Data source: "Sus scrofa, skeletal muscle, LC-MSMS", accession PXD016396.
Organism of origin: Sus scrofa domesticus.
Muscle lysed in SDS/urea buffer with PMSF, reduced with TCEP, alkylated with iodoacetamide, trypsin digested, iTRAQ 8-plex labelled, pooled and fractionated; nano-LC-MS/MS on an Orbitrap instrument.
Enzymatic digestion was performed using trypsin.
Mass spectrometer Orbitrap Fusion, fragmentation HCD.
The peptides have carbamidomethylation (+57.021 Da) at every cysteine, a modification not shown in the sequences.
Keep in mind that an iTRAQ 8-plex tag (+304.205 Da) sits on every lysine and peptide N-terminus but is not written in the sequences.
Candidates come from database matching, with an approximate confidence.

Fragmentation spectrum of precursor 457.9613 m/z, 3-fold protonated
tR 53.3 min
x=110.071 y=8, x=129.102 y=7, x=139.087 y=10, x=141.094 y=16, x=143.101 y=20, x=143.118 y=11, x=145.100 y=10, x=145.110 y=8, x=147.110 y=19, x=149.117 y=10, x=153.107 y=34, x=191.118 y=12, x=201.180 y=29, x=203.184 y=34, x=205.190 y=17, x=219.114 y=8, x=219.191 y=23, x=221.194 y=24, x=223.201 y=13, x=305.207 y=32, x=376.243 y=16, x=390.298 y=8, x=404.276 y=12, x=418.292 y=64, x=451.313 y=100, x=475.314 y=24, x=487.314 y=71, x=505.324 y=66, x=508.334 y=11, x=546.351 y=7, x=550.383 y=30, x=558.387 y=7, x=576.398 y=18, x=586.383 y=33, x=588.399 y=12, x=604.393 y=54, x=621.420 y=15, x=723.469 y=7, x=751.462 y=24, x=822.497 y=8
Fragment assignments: y1 451.313; y2 550.383; y3 621.420; b1 418.292; b2 505.324; b3 604.393; b4 751.462; b5 822.497; b2-18 487.314; b3-18 586.383; a1 390.298; a3 576.398; a4 723.469; internal FA-28 191.118; internal FA 219.114
Shortlist:
1. ISVFAVK - secure
Chemical formula: C51[13C]14H110N14[15N]2O15; Explained intensity: 56%; Bonds covered: 6 of 6; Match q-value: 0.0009; Measured neutral mass: 1370.862 Da; Residues the ladder does not order: none